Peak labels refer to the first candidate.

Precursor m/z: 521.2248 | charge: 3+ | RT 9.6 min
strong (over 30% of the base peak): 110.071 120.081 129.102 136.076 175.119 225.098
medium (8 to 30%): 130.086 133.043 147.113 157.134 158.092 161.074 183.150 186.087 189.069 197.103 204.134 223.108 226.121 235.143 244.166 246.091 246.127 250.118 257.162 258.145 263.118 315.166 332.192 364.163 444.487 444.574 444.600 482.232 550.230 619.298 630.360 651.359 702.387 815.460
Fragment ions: 175.119: y1, 482.232: y4, 619.298: y5, 158.092: y1-NH3, 235.143: a2, 110.071: immonium H, 136.076: immonium Y
Peptide: YVGDSYEEHSYGR (0.55); something unlisted (0.45)

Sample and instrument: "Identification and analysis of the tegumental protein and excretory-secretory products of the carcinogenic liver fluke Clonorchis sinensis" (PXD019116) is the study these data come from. The study covers Rattus norvegicus and Clonorchis sinensis. Conditions of this sample: time: adult stage. The digesting enzyme was trypsin. The instrument was LTQ Orbitrap Elite.